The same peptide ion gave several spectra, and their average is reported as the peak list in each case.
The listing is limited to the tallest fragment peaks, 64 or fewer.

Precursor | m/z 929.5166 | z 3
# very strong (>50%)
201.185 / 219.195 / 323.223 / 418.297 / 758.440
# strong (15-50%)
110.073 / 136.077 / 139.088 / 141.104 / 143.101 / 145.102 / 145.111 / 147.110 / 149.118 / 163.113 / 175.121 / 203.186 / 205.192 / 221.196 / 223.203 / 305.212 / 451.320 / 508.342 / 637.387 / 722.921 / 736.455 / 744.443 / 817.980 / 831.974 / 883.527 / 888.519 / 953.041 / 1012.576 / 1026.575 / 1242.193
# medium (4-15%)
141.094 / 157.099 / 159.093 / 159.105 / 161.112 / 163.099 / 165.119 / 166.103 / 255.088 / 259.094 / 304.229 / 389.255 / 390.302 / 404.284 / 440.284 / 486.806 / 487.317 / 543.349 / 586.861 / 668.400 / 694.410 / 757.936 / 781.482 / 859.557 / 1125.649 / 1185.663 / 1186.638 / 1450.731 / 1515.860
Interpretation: (+304.21)-VLSLAAVQLHGNEEQLYIDTLR, probability 60%
Labelled peaks: 110.073: H immonium; 136.077: Y immonium; 175.121: y1; 305.212: cleaved tag; 389.255: y3; 404.284: b1; 859.557: b6; 1450.731: y12

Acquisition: Species: Escherichia coli. Fragmentation by HCD.